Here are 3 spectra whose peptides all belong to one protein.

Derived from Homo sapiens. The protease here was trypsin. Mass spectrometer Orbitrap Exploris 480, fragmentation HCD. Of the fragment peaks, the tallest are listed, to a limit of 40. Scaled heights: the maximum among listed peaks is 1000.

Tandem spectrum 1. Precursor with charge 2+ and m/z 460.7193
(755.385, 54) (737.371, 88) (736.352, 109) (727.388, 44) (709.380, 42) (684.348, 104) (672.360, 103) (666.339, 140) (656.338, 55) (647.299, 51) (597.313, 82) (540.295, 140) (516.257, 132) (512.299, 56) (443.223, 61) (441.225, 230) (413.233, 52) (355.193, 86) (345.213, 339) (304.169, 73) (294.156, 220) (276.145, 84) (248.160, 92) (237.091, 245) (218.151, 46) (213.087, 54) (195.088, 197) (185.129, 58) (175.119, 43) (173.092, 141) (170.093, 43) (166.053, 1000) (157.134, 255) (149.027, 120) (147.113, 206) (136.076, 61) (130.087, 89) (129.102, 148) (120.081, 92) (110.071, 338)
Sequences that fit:
#1 HGVFVGSAM[Oxidation] (prob. 0.99)
Assigned peaks:
110.071,immonium H
120.081,immonium F
166.053,y1
173.092,y2-CH4SO
195.088,b2
237.091,y2
276.145,b3-H2O
294.156,b3
413.233,a4
441.225,b4
512.299,a5
540.295,b5
597.313,b6
666.339,b7-H2O
684.348,b7
727.388,a8
737.371,b8-H2O
755.385,b8

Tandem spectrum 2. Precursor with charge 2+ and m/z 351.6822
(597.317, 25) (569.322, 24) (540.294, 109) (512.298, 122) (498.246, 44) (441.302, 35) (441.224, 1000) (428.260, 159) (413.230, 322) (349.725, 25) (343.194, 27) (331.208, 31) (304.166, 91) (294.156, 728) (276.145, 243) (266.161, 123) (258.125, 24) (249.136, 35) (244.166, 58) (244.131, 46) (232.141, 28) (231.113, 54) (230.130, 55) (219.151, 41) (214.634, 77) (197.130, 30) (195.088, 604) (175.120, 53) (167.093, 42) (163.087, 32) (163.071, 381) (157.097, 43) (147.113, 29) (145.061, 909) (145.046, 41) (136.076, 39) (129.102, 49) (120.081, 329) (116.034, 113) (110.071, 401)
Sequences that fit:
#1 HGVFVGS (prob. 0.95)
Assigned peaks:
110.071,immonium H
120.081,immonium F
129.102,int(GV-CO)
145.061,y2-H2O
157.097,int(GV)
163.071,y2
167.093,a2
195.088,b2
244.131,y3-H2O
266.161,a3
276.145,b3-H2O
294.156,b3
304.166,int(GVF)
413.230,a4
441.224,b4
512.298,a5
540.294,b5
569.322,a6
597.317,b6

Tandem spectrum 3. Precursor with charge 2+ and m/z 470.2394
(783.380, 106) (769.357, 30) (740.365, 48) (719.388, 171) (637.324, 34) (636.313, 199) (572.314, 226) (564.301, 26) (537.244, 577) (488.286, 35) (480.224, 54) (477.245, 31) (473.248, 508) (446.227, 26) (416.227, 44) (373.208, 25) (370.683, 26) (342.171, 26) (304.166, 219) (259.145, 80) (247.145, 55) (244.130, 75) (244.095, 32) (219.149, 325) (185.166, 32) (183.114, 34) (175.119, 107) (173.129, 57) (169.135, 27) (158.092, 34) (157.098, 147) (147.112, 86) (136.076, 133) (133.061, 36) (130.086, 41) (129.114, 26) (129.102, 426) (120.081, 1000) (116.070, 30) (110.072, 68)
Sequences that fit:
#1 GVFVGSAM[Oxidation]R (prob. 0.99)
Assigned peaks:
120.081,immonium F
129.102,a2
129.114,immonium R
157.098,b2
158.092,y1-NH3
175.119,y1
219.149,int(VF-CO)
244.130,int(VGS)
247.145,int(VF)
304.166,b3
416.227,y4-CH4SO
473.248,y5-CH4SO
480.224,y4
537.244,y5
572.314,y6-CH4SO
636.313,y6
719.388,y7-CH4SO
783.380,y7

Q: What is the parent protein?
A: Phosphoenolpyruvate carboxykinase [GTP], mitochondrial (PCK2, Q16822).

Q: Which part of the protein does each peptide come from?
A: HGVFVGS (470-476), HGVFVGSAM (470-478), GVFVGSAMR (471-479).

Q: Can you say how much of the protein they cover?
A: Coverage = 10/640 residues = 2%.